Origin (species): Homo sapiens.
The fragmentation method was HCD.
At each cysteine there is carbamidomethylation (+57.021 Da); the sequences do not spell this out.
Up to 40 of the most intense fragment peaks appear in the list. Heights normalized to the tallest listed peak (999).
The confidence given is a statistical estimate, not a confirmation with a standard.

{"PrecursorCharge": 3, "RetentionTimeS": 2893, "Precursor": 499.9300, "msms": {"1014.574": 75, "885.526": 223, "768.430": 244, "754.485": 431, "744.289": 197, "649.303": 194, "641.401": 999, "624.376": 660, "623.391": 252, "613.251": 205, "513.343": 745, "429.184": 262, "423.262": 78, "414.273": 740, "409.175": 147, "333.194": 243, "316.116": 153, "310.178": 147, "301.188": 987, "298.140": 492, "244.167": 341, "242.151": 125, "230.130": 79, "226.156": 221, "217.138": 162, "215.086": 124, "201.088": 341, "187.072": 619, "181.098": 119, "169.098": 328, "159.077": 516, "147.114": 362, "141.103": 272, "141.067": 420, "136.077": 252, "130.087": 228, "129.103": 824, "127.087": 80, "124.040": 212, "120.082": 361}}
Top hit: GEEPAEMIQVLGPK
Confidence: very high, 99%
Other contenders: none close
Modifications: none | Monoisotopic mass: 1496.7545 Da | Precursor mass error: +9.1 ppm | Matched intensity: 77% | Bond coverage: 11 of 13 | Protein's organism: Homo sapiens | Measured neutral mass: 1496.768 Da
Interpreted peaks: 641.401 is y6, 301.188 is y3, 129.103 is y1-H2O, 513.343 is y5, 414.273 is y4, 624.376 is y6-NH3, 187.072 is b2, 159.077 is a2, 298.140 is int(EPA), 754.485 is y7, 147.114 is y1, 201.088 is int(AE), 244.167 is y2, 169.098 is int(PA), 141.103 is int(PA-CO), 429.184 is int(PAEM), 130.087 is y1-NH3, 885.526 is y8, 226.156 is y2-H2O, 613.251 is b6, 744.289 is b7, 316.116 is b3, 242.151 is int(IQ), 1014.574 is y9